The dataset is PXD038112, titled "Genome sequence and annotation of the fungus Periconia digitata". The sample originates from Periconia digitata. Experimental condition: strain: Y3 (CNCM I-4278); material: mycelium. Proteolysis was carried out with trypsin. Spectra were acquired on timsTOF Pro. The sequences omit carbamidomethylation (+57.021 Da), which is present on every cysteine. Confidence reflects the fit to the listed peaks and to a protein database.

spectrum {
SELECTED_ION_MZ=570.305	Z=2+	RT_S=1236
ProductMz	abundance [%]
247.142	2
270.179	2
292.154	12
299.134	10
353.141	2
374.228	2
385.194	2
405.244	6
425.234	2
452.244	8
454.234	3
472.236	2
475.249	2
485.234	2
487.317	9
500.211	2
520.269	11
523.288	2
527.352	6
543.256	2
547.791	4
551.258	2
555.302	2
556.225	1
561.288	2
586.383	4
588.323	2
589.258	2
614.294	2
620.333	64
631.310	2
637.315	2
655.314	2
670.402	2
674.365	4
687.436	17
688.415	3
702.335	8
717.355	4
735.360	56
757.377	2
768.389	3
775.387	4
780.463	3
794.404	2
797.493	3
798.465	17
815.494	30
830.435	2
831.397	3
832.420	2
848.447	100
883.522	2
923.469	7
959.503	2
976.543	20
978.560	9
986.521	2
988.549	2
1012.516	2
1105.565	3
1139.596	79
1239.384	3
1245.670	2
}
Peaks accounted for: 452.244 is y4, 523.288 is y5 +A, 620.333 is y6 +P, 735.360 is y7 +D, 848.447 is y8 +I, 976.543 is y9 +K, 405.244 is b3 +YKI, 520.269 is b4 +D, 775.387 is b7 +PAS, 717.355 is y7-H2O, 830.435 is y8-H2O, 959.503 is y9-NH3, 757.377 is b7-H2O, 561.288 is parent-H2O²⁺, 1139.596 is parent
Call: YKIDPASFAK (very high, 99%)
Mods: none
Explained intensity: 63%
Source protein: Mitochondrial outer membrane protein porin (PDIGIT_LOCUS11759, A0A9W4XNQ1)
Location: 241-250
Organism: Periconia digitata